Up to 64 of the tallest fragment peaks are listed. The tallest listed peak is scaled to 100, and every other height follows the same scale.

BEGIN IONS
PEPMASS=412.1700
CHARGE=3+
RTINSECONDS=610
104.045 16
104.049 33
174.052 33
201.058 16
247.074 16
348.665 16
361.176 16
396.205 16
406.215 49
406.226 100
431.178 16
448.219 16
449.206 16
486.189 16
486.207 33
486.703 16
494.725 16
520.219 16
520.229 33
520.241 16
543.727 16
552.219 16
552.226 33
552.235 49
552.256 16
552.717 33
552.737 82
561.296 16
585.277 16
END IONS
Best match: MDQM(+15.99)QHSEGR
Confidence in the match: 98%
Mods: oxidation on M4 | Elemental formula: C46H75N17O19S2 | Error: +1.2 ppm | Intensity explained: 25% | Backbone bonds with an ion: 5 of 9 | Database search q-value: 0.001 | Precursor neutral mass: 1233.488 Da | Stretches of unproven order: Q3-Q5, E8-R10
Peak labels: y8-NH3++ at 486.21, y9-CH4SO++ at 520.23, y9++ at 552.23, b2+ at 247.07, y3+ at 361.18, y4+ at 448.22, y8++ at 494.73, y9-NH3++ at 543.73, y5+ at 585.28

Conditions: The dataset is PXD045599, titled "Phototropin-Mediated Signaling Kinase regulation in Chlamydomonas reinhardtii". The sample comes from Chlamydomonas reinhardtii. The peptides result from digestion with trypsin. The instrument was TripleTOF 5600.